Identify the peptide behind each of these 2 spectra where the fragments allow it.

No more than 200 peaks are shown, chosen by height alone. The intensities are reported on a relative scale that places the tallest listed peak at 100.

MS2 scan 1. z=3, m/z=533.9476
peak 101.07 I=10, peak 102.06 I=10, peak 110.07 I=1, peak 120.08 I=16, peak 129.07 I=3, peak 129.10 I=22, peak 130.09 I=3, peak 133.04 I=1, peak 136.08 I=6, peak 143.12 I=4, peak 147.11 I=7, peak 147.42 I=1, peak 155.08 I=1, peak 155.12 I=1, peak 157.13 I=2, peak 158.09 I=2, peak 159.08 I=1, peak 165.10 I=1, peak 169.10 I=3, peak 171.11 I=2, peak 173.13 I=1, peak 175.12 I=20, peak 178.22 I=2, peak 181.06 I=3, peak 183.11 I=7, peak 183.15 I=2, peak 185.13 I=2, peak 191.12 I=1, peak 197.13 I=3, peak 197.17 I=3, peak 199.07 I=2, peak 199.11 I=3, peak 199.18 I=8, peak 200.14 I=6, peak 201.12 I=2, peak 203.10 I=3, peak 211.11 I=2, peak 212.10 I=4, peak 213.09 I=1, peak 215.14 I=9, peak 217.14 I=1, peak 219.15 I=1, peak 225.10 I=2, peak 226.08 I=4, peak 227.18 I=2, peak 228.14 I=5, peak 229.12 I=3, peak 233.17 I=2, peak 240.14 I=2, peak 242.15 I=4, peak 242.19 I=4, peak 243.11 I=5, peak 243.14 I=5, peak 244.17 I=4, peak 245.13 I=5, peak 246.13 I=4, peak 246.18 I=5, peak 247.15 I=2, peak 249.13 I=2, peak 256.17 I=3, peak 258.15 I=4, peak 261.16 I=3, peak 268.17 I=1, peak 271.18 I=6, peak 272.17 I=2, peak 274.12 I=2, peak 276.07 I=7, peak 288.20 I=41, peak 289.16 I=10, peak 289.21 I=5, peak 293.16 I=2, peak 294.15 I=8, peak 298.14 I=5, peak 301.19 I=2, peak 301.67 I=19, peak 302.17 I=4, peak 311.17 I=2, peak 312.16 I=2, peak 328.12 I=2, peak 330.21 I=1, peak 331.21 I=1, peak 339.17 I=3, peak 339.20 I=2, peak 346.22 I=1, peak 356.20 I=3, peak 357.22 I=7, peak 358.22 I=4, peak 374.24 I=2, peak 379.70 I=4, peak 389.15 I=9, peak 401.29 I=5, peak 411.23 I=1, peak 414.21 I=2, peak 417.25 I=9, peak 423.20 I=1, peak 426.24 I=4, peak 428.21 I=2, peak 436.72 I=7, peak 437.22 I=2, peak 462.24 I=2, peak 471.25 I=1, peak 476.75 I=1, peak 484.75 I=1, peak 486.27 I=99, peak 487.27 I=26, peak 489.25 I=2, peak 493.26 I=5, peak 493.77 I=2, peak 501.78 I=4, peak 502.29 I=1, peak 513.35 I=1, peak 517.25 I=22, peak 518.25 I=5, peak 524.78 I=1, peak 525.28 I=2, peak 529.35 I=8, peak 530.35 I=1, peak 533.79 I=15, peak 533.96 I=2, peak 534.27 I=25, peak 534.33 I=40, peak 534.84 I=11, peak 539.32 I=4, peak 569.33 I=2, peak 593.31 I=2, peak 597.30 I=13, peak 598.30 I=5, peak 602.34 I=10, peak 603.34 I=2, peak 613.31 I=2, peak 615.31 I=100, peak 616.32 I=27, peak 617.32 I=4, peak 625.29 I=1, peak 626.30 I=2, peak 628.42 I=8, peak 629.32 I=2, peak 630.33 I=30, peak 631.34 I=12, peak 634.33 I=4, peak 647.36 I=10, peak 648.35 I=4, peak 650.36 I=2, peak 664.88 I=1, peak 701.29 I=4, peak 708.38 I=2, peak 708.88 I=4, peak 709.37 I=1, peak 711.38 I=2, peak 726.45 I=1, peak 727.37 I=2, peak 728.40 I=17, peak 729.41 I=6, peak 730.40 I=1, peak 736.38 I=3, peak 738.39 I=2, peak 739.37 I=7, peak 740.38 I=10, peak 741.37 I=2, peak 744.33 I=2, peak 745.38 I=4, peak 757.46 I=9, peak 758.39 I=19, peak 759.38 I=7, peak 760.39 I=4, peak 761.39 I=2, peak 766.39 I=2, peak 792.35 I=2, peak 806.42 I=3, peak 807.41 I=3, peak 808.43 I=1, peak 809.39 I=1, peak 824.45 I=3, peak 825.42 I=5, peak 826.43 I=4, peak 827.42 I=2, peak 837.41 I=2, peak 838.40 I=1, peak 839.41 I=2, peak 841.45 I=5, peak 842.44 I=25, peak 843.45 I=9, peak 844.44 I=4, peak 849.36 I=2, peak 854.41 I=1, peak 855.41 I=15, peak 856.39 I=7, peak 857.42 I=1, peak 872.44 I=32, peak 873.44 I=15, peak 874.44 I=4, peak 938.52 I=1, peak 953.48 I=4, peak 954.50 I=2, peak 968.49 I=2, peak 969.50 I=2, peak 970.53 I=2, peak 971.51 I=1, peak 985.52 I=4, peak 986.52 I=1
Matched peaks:
147.11,y1 +K
486.27,y4 +ELP
615.31,y5 +E
855.41,b7
597.30,y5-H2O
101.07,a1
129.10,y1-H2O or b2²⁺
487.27,y4+i
616.32,y5+i
856.39,b7+i
Top candidate: QKQRGQEEEELPK selected as M+1
Estimated probability: 0.85
Could also be: ATAGGGSGADPGSRGLLR (0.10)
The evidence is split between these peptides.
Calculated monoisotopic mass: 1597.8060 Da
Bonds covered: 4 of 12
Residues the ladder does not order: Q1-E7, E10-P12

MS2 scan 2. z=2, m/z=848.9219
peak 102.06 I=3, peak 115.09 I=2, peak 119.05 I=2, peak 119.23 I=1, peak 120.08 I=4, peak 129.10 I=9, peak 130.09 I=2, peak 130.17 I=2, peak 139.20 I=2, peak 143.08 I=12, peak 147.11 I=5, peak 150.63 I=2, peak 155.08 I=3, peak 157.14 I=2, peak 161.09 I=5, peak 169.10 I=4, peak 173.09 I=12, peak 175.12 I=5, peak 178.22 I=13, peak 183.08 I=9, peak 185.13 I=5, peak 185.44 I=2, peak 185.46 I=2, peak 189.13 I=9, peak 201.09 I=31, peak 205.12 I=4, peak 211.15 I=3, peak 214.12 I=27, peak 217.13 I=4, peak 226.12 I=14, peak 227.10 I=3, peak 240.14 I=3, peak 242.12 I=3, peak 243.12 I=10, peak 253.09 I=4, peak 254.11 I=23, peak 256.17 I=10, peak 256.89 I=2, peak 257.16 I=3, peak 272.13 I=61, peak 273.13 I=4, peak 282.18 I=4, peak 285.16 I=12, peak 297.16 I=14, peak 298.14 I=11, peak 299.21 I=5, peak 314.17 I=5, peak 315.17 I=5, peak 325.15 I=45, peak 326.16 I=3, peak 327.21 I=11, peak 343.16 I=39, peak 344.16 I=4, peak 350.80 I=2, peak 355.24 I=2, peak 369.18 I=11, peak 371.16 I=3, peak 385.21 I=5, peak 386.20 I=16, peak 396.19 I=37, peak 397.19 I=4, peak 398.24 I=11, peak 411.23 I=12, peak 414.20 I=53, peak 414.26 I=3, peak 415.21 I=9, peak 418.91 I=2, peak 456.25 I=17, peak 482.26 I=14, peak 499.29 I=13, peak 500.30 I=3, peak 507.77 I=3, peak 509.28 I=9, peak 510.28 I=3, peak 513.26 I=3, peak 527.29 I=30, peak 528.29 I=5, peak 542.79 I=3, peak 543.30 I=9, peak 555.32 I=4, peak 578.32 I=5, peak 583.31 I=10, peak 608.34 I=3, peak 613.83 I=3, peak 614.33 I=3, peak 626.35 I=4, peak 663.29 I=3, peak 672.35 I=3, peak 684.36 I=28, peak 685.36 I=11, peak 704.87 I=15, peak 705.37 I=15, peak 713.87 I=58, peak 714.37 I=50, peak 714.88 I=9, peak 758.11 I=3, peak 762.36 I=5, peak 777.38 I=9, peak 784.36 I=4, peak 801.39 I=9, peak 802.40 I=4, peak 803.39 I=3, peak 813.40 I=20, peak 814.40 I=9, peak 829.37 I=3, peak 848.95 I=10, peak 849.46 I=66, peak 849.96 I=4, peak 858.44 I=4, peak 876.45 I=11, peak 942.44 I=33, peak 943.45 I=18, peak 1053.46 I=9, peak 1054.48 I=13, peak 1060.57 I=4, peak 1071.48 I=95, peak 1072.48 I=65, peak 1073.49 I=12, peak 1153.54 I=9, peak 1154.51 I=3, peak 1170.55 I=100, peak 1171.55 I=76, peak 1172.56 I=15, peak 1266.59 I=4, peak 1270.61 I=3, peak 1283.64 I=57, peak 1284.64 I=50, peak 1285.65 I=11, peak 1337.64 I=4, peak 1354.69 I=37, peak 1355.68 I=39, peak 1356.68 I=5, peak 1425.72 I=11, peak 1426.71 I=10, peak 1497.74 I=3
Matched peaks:
175.12,y1 +R
272.13,y2 +P
343.16,y3 +A
414.20,y4 +A
214.12,b2 +NV
285.16,b3 +A
1283.64,b12
1354.69,b13 +A
1425.72,b14 +A
157.14,y1-H2O
254.11,y2-H2O
325.15,y3-H2O
396.19,y4-H2O
1266.59,b12-NH3
1337.64,b13-NH3
1284.64,b12+i
1355.68,b13+i
1426.71,b14+i
Top candidate: NVAAPKDNEESQAAPR
Estimated probability: 0.30
Could also be: n/a

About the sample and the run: The sample: run type: standard; material: synthetic tryptic peptide pool. MS/MS on Orbitrap Fusion ETD, fragmentation by HCD. Fragments were measured at unit resolution, so match them within 0.5 m/z. No biological sample was used; the peptides were synthesised.